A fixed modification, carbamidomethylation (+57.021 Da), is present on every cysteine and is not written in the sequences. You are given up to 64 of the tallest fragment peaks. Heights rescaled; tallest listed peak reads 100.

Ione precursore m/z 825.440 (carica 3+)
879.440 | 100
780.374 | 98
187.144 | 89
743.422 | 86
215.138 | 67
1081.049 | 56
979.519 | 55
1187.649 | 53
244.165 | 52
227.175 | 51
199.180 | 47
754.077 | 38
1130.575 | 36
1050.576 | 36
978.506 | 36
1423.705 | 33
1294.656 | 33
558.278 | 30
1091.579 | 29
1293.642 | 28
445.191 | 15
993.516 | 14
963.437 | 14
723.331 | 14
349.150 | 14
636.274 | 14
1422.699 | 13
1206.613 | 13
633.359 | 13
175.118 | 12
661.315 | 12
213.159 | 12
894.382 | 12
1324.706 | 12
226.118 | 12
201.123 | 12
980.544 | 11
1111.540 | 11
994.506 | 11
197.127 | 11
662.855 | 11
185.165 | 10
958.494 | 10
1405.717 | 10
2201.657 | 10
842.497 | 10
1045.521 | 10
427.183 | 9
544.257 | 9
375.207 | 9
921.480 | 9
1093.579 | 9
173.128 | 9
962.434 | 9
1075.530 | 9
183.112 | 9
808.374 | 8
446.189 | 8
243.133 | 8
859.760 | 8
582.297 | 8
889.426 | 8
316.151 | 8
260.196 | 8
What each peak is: 175.118 y1, 743.422 y6, 842.497 y7, 1050.576 y9, 1187.649 y10, 1324.706 y11, 662.855 y11++, 958.494 y16++, 1081.049 y19++, 1130.575 y20++, 215.138 b2, 197.127 b2-H2O, 187.144 a2
Ranked matches:
#1 TLVGSTSDYILHHAHVPVVICR - good, 90%
Elemental formula: C110H176N32O31S | Matched intensity: 32% | Precursor neutral mass: 2473.298 Da

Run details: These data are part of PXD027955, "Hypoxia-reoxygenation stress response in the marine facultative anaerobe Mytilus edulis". Sample organism: Mytilus edulis. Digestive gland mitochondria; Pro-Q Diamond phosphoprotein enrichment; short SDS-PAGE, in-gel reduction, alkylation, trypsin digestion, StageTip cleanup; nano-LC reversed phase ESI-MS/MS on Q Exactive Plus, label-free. Experimental condition: material: digestive gland mitochondria; extract: phosphoprotein enrichment; treatment: hypoxia-reoxygenation (10 min anoxia, 15 min reoxygenation). Digestion of the proteins employed trypsin.